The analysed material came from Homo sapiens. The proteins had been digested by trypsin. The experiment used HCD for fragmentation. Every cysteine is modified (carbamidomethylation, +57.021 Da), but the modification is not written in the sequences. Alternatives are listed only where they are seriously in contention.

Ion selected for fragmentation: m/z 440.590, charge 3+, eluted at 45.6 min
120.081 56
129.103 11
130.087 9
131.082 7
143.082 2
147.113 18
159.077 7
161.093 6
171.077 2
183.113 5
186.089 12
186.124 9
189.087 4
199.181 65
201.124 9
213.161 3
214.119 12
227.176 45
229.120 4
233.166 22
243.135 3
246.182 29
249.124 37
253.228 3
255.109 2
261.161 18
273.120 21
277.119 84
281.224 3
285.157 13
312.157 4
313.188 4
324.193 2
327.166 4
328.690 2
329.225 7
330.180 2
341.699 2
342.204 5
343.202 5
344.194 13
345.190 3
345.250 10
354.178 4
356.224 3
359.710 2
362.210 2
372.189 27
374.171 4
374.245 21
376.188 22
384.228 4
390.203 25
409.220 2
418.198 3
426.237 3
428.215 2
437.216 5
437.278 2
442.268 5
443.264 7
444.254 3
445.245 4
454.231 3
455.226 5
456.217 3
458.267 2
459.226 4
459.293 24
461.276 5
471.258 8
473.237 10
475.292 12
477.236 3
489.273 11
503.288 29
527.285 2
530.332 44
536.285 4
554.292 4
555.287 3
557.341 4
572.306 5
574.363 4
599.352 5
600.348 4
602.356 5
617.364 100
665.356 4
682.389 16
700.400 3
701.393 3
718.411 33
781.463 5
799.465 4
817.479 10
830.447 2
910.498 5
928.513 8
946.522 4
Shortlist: {"LLFEVTSANVVK": 0.99}
Calculated mass: 1318.7497 Da; Matched intensity: 82%; Measured neutral mass: 1318.748 Da; Residues the ladder does not order: none
Matched peaks: 120.081 (immonium F), 129.103 (y1-H2O), 130.087 (y1-NH3), 131.082 (internal SA-CO), 147.113 (y1), 159.077 (internal SA), 161.093 (internal TS-CO), 171.077 (internal TS-H2O), 183.113 (internal VT-H2O), 186.089 (internal AN), 186.124 (internal NV-CO), 189.087 (internal TS), 199.181 (a2), 201.124 (internal VT), 214.119 (internal NV), 227.176 (b2), 229.120 (internal EV), 233.166 (internal LF-CO), 246.182 (y2), 249.124 (internal FE-CO), 255.109 (internal SAN-H2O), 261.161 (internal LF), 273.120 (internal SAN), 277.119 (internal FE), 285.157 (internal ANV), 313.188 (internal NVV), 345.250 (y3), 359.710 (y7²⁺), 372.189 (internal SANV), 374.171 (internal TSAN), 374.245 (b3), 376.188 (internal FEV), 384.228 (internal ANVV), 390.203 (internal LFE), 442.268 (y4-NH3), 459.293 (y4), 475.292 (a4), 477.236 (internal FEVT), 489.273 (internal LFEV), 503.288 (b4), 530.332 (y5), 574.363 (a5), 599.352 (y6-H2O), 602.356 (b5), 617.364 (y6), 700.400 (y7-H2O), 718.411 (y7), 799.465 (y8-H2O), 817.479 (y8), 928.513 (y9-H2O), 946.522 (y9)